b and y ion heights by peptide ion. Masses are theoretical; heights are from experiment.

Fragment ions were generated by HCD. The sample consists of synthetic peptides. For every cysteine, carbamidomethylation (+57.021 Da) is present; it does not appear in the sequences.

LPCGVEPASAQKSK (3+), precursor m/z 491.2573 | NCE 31
<peaks>
147.11 (17) <y1>
211.14 (9) <b2>
234.14 (7) <y2>
281.17 (8) <y5++>
324.69 (20) <y6++>
362.24 (13) <y3>
408.73 (55) <y8++>
428.20 (5) <b4>
473.25 (6) <y9++>
490.30 (14) <y4>
527.26 (29) <b5>
551.30 (10) <y11++>
561.34 (25) <y5>
631.31 (37) <y12++>
648.37 (96) <y6>
656.31 (100) <b6>
679.84 (51) <y13++>
719.40 (28) <y7>
816.46 (42) <y8>
824.40 (8) <b8>
945.50 (6) <y9>
</peaks>

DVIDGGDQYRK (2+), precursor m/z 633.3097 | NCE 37
<peaks>
147.11 (4) <y1>
215.10 (70) <b2>
303.21 (5) <y2>
328.19 (4) <b3>
355.19 (2) <y5++>
383.70 (4) <y6++>
412.21 (26) <y7++>
443.21 (1) <b4>
469.72 (25) <y8++>
500.24 (1) <b5>
526.26 (14) <y9++>
575.80 (1) <y10++>
594.34 (38) <y4>
709.36 (6) <y5>
766.38 (12) <y6>
823.41 (80) <y7>
938.43 (100) <y8>
1051.52 (31) <y9>
1119.51 (1) <b10>
</peaks>

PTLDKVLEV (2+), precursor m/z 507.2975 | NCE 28
<peaks>
118.09 (31) <y1>
199.11 (77) <b2>
247.13 (21) <y2>
312.19 (8) <b3>
327.69 (2) <b6++>
360.21 (11) <y3>
384.24 (15) <b7++>
427.22 (24) <b4>
448.76 (56) <b8++>
458.77 (2) <y8++>
459.28 (4) <y4>
555.31 (27) <b5>
587.38 (13) <y5>
654.38 (44) <b6>
702.40 (39) <y6>
767.47 (51) <b7>
815.49 (100) <y7>
896.51 (35) <b8>
916.53 (84) <y8>
</peaks>

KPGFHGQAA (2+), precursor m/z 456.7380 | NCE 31
<peaks>
161.09 (32) <y2>
226.15 (11) <b2>
283.18 (2) <b3>
284.16 (9) <b5++>
289.15 (3) <y3>
312.67 (30) <b6++>
346.17 (4) <y4>
376.70 (100) <b7++>
392.69 (18) <y8++>
412.21 (33) <b8++>
430.24 (6) <b4>
483.23 (27) <y5>
567.30 (24) <b5>
630.30 (4) <y6>
687.32 (21) <y7>
752.38 (26) <b7>
784.37 (97) <y8>
823.42 (4) <b8>
</peaks>

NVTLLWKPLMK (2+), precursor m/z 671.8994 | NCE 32
<peaks>
147.11 (17) <y1>
214.12 (56) <b2>
278.15 (16) <y2>
315.17 (27) <b3>
391.24 (4) <y3>
428.25 (13) <b4>
428.26 (13) <b7++>
458.28 (11) <y7++>
488.29 (100) <y4>
514.82 (8) <y8++>
541.33 (9) <b5>
565.34 (26) <y9++>
614.88 (4) <y10++>
616.39 (32) <y5>
802.46 (51) <y6>
915.55 (47) <y7>
1028.63 (26) <y8>
1065.65 (3) <b9>
1129.68 (60) <y9>
</peaks>

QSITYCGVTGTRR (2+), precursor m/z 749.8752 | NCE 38
<peaks>
175.12 (100) <y1>
216.10 (53) <b2>
329.18 (21) <b3>
585.79 (17) <y10++>
590.34 (13) <y5>
642.33 (15) <y11++>
685.85 (15) <y12++>
746.43 (10) <y7>
906.46 (18) <y8>
1067.48 (13) <b10>
1069.52 (11) <y9>
1170.57 (13) <y10>
1324.63 (8) <b12>
</peaks>

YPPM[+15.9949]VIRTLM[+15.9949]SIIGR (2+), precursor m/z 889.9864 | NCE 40
<peaks>
175.12 (100) <y1>
232.14 (17) <y2>
261.12 (40) <b2>
345.22 (10) <y3>
358.18 (7) <b3>
458.31 (23) <y4>
545.34 (22) <y5>
805.46 (21) <y7>
</peaks>

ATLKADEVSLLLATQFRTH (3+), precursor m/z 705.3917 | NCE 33
<peaks>
156.08 (100) <y1>
173.09 (4) <b2>
395.20 (4) <y6++>
413.23 (4) <y3>
430.72 (5) <y7++>
458.24 (8) <b9++>
487.26 (5) <y8++>
514.78 (4) <b10++>
560.29 (15) <y4>
571.33 (4) <b11++>
600.34 (3) <b6>
600.35 (3) <y10++>
688.35 (14) <y5>
729.38 (8) <b7>
789.40 (30) <y6>
828.45 (7) <b8>
860.44 (37) <y7>
915.48 (15) <b9>
929.53 (3) <b17++>
973.52 (29) <y8>
1028.56 (17) <b10>
1086.61 (8) <y9>
1141.65 (8) <b11>
</peaks>

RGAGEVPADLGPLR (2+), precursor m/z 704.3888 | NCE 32
<peaks>
175.12 (12) <y1>
288.20 (1) <y2>
342.19 (1) <b4>
385.26 (1) <y3>
427.21 (1) <b9++>
442.28 (3) <y4>
471.23 (8) <b5>
483.75 (1) <b10++>
512.26 (1) <b11++>
555.36 (100) <y5>
560.79 (1) <b12++>
570.30 (7) <b6>
670.39 (1) <y6>
738.39 (2) <b8>
741.43 (1) <y7>
838.48 (9) <y8>
853.42 (83) <b9>
937.55 (6) <y9>
966.50 (5) <b10>
1023.52 (11) <b11>
1066.59 (1) <y10>
1123.61 (1) <y11>
1194.65 (2) <y12>
1233.66 (4) <b13>
1251.67 (8) <y13>
</peaks>